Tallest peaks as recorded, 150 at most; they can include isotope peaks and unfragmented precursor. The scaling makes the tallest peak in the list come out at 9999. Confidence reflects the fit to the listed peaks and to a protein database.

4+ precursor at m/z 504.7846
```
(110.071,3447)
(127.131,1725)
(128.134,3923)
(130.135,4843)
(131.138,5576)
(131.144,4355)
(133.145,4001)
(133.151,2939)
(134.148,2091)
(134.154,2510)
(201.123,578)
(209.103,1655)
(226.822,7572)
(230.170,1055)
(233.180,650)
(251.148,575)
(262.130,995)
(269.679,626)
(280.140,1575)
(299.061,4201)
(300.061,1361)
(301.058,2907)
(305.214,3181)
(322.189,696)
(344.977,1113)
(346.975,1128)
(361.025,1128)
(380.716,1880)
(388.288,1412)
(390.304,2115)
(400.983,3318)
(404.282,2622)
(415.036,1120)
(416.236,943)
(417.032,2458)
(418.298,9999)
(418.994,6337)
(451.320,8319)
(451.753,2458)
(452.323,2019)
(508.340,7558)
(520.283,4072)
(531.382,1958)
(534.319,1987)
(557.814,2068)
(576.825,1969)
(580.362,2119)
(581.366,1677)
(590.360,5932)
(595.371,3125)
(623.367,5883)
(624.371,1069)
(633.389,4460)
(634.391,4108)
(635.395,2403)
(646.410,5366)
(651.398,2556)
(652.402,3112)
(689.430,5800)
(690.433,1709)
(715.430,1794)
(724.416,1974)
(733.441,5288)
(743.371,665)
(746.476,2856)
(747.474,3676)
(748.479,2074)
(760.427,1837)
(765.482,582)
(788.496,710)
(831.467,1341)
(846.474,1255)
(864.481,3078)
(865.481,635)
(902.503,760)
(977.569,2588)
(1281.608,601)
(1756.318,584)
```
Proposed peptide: [TMTpro]-IIDSMIHAAHN[Deamidated]GK[TMTpro]
Estimated confidence: 99%
Modified residues: a TMTpro tag on the N-terminus, deamidation on N11 and a TMTpro tag on K13; Molecular formula: C76[13C]14H148N20[15N]4O25S; Error: -1.3 ppm; Cleavages seen: 12 of 12; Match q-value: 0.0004
Peak labels:
110.071 → Imm-H
127.131 → reporter
128.134 → reporter
130.135 → reporter
131.138 → reporter
131.144 → reporter
133.145 → reporter
133.151 → reporter
134.148 → reporter
134.154 → reporter
209.103 → internal HA
251.148 → internal IH
280.140 → internal HAA
305.214 → intact tag
322.189 → internal IHA
380.716 → y4++
390.304 → a1
416.236 → y5++
418.298 → b1
451.320 → y1
451.753 → y6++
452.323 → y1 13C
508.340 → y2
520.283 → y7++
531.382 → b2
557.814 → b7++
576.825 → y8++
623.367 → y3
624.371 → y3 13C
646.410 → b3
715.430 → b4-H2O
733.441 → b4
743.371 → y11++
760.427 → y4
831.467 → y5
846.474 → b5-H2O
864.481 → b5
865.481 → b5 13C
902.503 → y6
977.569 → b6

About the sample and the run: Enzymatic digestion was performed using trypsin. For these measurements the instrument was Orbitrap Fusion Lumos.